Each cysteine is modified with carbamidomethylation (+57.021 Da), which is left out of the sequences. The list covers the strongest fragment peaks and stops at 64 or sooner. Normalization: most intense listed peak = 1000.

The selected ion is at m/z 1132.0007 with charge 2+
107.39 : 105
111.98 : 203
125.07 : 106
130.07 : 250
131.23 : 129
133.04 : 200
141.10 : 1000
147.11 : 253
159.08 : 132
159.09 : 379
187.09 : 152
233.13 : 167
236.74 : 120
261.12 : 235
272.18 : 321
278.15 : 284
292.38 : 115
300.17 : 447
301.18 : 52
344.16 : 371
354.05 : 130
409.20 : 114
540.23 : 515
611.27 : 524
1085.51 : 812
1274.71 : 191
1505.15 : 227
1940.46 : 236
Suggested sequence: IWSAGCSTGEEPYTIAMMMK 90%
Chemical formula: C97H151N23O31S4
Calculated monoisotopic mass: 2261.9829 Da
Precursor mass error: +1.7 ppm
Measured neutral mass: 2261.987 Da
Peak assignments: y_1 at 147.11; y_2 at 278.15; y_3 at 409.20; y_4 at 540.23; y_5 at 611.27; y_9 at 1085.51; b_2 at 300.17; y_2-NH3 at 261.12; a_2 at 272.18; internal SA at 159.08; imm C(cam) at 133.04; imm W at 159.09

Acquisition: The sample: organism: Treponema pedis; material: cell pellet. Peptides were produced with trypsin as the protease. The peptides were measured on Q Exactive.